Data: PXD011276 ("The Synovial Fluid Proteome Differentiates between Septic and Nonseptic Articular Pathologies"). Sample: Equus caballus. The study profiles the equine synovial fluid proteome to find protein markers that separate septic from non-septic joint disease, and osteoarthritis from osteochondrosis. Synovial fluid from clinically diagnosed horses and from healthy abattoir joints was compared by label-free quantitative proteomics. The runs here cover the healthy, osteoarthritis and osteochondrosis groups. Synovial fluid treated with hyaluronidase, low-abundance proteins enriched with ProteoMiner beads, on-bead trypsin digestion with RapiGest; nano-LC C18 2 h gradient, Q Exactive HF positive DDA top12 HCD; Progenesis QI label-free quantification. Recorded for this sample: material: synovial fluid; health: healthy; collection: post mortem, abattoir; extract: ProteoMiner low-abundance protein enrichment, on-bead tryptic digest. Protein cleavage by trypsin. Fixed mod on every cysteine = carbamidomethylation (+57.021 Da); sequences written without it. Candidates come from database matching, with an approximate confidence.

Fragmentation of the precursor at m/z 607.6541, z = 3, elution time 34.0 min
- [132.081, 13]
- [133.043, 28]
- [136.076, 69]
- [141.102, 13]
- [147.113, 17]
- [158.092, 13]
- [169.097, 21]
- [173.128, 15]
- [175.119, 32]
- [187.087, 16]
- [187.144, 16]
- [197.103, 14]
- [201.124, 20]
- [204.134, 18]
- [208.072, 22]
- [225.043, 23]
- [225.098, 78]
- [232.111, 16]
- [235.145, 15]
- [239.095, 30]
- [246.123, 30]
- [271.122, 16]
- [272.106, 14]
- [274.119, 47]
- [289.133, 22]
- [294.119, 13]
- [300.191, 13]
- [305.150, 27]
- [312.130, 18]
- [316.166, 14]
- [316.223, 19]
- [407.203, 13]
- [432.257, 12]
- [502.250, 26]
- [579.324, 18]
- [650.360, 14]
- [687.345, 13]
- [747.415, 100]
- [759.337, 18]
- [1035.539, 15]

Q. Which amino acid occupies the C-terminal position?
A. R, that is, arginine.

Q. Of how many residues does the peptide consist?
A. Residue count: 16.

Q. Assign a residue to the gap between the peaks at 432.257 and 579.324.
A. Between the peaks lies a gap of 147.067, matching phenylalanine (F), for which the residue mass is 147.068.

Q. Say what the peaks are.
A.
imm. C(cam)	133.043
imm. Y	136.076
PA-CO internal	141.102
y1-NH3	158.092
PA internal	169.097
SL-CO internal	173.128
y1	175.119
a2	197.103
SL internal	201.124
b2	225.098
CK internal	289.133
b3-H2O	294.119
SLV internal	300.191
b3	312.130
PAF internal	316.166
b4-H2O	407.203
y4	432.257
y5	579.324
y6	650.360
b6	687.345
y7	747.415
y9	1035.539

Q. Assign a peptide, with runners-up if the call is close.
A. SHSLVYVCKPAFIGSR
Estimated probability: 0.99

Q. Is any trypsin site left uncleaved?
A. None present.

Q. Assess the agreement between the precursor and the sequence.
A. theoretical_mz=607.6541; error=+0.1 ppm.

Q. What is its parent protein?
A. Dickkopf-related protein 3 (DKK3, F6WE78), residues 395 to 410.